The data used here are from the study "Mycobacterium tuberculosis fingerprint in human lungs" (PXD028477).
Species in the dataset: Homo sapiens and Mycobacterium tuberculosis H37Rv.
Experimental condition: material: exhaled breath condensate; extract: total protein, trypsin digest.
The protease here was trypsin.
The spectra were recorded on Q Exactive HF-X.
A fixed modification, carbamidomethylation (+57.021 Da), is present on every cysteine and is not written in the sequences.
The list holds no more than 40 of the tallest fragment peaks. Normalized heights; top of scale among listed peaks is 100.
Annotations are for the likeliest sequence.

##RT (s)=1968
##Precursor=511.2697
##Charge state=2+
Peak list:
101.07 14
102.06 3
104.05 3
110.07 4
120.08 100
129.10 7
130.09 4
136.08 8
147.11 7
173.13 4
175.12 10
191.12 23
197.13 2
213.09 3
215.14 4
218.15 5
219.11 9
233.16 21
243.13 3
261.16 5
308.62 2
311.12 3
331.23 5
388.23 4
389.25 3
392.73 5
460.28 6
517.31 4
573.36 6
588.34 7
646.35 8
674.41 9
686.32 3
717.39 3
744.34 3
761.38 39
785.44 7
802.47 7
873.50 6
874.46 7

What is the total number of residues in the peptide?
8 residues long.

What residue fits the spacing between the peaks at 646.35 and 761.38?
Between the peaks lies a gap of 115.03, matching aspartate (D), for which the residue mass is 115.03.

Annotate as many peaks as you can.
m/z 101.07: imm(Q)
m/z 102.06: imm(E)
m/z 120.08: imm(F)
m/z 175.12: y1
m/z 197.13: internal LT-H2O
m/z 215.14: internal LT
m/z 233.16: a2
m/z 261.16: b2
m/z 389.25: y3
m/z 517.31: y4
m/z 646.35: y5
m/z 761.38: y6
m/z 874.46: y7

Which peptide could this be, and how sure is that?
FLDEQLTR
Posterior probability: 0.99

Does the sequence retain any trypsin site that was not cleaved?
None.

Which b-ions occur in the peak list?
b2.